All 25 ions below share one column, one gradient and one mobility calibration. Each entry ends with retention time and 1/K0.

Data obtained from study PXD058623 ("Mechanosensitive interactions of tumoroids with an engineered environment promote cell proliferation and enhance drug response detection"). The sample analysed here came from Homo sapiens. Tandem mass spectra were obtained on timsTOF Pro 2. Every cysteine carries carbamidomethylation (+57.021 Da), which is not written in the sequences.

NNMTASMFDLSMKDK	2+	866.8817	29.7	1.114
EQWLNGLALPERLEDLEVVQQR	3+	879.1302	40.7	1.063
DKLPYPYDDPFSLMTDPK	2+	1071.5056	37.6	1.223
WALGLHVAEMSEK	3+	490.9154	30.5	0.758
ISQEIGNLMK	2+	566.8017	24.3	0.853
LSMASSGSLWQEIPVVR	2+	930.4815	39.1	1.097
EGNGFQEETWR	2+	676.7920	19.9	0.910
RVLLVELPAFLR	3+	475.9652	39.7	0.794
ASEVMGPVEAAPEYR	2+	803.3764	22.9	0.990
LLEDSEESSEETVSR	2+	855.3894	14.6	1.020
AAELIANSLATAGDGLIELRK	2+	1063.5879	36.8	1.240
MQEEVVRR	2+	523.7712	7.3	0.818
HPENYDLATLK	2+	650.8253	17.7	0.907
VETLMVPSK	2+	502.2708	19.8	0.803
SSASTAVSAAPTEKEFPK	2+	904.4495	15.4	1.080
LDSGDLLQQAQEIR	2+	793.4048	31.9	1.000
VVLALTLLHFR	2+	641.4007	39.5	0.965
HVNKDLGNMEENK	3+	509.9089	7.3	0.777
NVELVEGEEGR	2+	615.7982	15.8	0.855
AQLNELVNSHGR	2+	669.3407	15.3	0.920
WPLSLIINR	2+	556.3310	38.6	0.862
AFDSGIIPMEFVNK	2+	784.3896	37.9	1.013
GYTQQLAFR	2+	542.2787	21.5	0.833
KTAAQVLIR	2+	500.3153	12.8	0.820
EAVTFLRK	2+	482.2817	15.5	0.812